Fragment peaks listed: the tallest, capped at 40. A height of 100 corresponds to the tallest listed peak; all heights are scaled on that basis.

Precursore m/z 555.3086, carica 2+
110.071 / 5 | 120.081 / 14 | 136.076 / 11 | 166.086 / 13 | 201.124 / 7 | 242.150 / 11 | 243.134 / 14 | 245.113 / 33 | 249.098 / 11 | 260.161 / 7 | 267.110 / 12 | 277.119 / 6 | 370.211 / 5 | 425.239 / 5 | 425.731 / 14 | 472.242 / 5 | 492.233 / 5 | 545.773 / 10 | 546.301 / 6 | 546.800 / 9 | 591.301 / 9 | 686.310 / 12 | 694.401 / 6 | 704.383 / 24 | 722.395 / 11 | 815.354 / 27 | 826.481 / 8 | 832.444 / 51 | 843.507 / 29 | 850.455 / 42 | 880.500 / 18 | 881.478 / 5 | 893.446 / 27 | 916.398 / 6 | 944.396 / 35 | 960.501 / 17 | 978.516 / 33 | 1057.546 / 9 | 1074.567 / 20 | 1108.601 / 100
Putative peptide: EHSRVLQQL, probability 0.99
PTMs: none
Elemental formula: C47H80N16O15
Monoisotopic mass: 1108.5989 Da
Precursor mass error: +3.4 ppm
Matched intensity: 48%
Bond coverage: 4 of 8
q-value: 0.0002
Protein: Dynamin-binding protein (DNMBP, Q6XZF7)
Species: Homo sapiens
Precursor neutral mass: 1108.603 Da
Order taken from the database: E1-H2, S3-L6
Peak annotations:
110.071 / 5 imm H | 120.081 / 14 n/a | 136.076 / 11 n/a | 166.086 / 13 n/a | 201.124 / 7 n/a | 242.150 / 11 y2-H2O+ | 243.134 / 14 y2-NH3+ | 245.113 / 33 n/a | 249.098 / 11 b2-H2O+ | 260.161 / 7 y2+ | 267.110 / 12 b2+ | 277.119 / 6 n/a | 370.211 / 5 y3-H2O+ | 425.239 / 5 n/a | 425.731 / 14 b7++ | 472.242 / 5 n/a | 492.233 / 5 b4-H2O+ | 545.773 / 10 n/a | 546.301 / 6 parent-H2O++ | 546.800 / 9 parent-NH3++ | 591.301 / 9 b5-H2O+ | 686.310 / 12 n/a | 694.401 / 6 a6+ | 704.383 / 24 b6-H2O+ | 722.395 / 11 b6+ | 815.354 / 27 n/a | 826.481 / 8 y7-NH3+ | 832.444 / 51 b7-H2O+ | 843.507 / 29 y7+ | 850.455 / 42 b7+ | 880.500 / 18 n/a | 881.478 / 5 n/a | 893.446 / 27 n/a | 916.398 / 6 n/a | 944.396 / 35 n/a | 960.501 / 17 b8-H2O+ | 978.516 / 33 b8+ | 1057.546 / 9 n/a | 1074.567 / 20 n/a | 1108.601 / 100 n/a

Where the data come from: The sample was obtained from Homo sapiens. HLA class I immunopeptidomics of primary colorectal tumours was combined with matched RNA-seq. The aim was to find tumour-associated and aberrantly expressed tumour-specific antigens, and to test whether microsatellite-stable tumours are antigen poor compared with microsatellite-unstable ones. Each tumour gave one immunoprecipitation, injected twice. No protease digestion was performed before the peptides were measured. Mass spectrometer: Orbitrap Ascend.